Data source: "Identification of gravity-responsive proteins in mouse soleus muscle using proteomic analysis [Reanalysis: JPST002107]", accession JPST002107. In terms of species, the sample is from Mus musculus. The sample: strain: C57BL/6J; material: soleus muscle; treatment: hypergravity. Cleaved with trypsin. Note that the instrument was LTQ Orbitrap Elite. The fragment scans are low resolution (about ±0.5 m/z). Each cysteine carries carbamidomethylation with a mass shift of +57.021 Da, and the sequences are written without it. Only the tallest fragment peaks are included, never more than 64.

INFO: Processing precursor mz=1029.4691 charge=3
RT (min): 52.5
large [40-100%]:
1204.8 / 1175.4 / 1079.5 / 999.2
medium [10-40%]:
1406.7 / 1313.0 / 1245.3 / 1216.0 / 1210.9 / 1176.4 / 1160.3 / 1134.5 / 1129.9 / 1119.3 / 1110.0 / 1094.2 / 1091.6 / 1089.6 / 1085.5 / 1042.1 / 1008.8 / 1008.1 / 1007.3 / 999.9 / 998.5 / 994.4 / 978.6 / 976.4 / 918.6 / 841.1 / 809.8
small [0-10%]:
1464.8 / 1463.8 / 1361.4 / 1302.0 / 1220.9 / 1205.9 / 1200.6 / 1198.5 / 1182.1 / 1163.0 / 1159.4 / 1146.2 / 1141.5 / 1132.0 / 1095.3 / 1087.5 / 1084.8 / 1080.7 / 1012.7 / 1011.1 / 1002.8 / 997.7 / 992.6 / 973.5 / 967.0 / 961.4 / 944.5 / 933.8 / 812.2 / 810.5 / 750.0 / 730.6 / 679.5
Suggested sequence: none found